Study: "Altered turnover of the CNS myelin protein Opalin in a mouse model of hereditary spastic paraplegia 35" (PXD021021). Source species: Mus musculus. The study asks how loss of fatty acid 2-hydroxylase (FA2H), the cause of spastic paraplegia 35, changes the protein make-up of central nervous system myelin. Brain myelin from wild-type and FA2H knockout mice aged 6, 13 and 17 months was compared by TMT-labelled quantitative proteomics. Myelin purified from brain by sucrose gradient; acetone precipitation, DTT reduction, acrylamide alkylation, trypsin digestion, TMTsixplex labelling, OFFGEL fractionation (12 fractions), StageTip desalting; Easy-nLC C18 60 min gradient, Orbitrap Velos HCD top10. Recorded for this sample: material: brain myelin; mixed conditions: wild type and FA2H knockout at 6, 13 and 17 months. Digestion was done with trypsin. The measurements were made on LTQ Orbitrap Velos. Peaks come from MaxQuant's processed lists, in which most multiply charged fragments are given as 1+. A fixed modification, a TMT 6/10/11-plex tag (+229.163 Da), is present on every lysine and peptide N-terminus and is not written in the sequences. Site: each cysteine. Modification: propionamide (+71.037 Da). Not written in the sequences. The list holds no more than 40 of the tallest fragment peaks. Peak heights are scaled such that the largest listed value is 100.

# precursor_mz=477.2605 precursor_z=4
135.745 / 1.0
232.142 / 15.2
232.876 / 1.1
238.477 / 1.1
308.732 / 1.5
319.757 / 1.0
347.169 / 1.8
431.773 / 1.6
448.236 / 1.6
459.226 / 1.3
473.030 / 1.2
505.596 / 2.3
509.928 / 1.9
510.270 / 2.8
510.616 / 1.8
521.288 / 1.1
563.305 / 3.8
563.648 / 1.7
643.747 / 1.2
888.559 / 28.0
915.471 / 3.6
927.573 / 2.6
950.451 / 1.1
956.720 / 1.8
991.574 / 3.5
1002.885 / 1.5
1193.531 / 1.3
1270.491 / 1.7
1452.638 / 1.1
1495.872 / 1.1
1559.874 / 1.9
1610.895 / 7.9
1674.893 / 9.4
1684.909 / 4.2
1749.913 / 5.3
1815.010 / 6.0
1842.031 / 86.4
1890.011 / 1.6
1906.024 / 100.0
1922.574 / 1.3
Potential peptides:
* M[+15.9949]KQEPVRTDDGR 90%
Elemental formula: C73[13C]8H138N22[15N]2O26S | Monoisotopic mass: 1905.0144 Da | Precursor error: -0.8 ppm | Matched intensity: 48% | Cleavages seen: 5 of 11 | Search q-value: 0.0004 | Source protein: Rho-related GTP-binding protein RhoB (Rhob, P62746) | Taxon: Mus musculus | Precursor neutral mass: 1905.013 Da
Annotated peaks:
135.745 / 1.0 = n/a
232.142 / 15.2 = y(2)+
232.876 / 1.1 = n/a
238.477 / 1.1 = n/a
308.732 / 1.5 = n/a
319.757 / 1.0 = n/a
347.169 / 1.8 = y(3)+
431.773 / 1.6 = b(3)++
448.236 / 1.6 = n/a
459.226 / 1.3 = n/a
473.030 / 1.2 = n/a
505.596 / 2.3 = n/a
509.928 / 1.9 = n/a
510.270 / 2.8 = n/a
510.616 / 1.8 = y(11)+++
521.288 / 1.1 = n/a
563.305 / 3.8 = n/a
563.648 / 1.7 = n/a
643.747 / 1.2 = n/a
888.559 / 28.0 = n/a
915.471 / 3.6 = y(8)+
927.573 / 2.6 = b(4)-CH4SO+
950.451 / 1.1 = n/a
956.720 / 1.8 = n/a
991.574 / 3.5 = b(4)+
1002.885 / 1.5 = n/a
1193.531 / 1.3 = n/a
1270.491 / 1.7 = n/a
1452.638 / 1.1 = n/a
1495.872 / 1.1 = b(9)-CH4SO+
1559.874 / 1.9 = b(9)+
1610.895 / 7.9 = b(10)-CH4SO+
1674.893 / 9.4 = b(10)+
1684.909 / 4.2 = n/a
1749.913 / 5.3 = n/a
1815.010 / 6.0 = n/a
1842.031 / 86.4 = n/a
1890.011 / 1.6 = n/a
1906.024 / 100.0 = parent+
1922.574 / 1.3 = n/a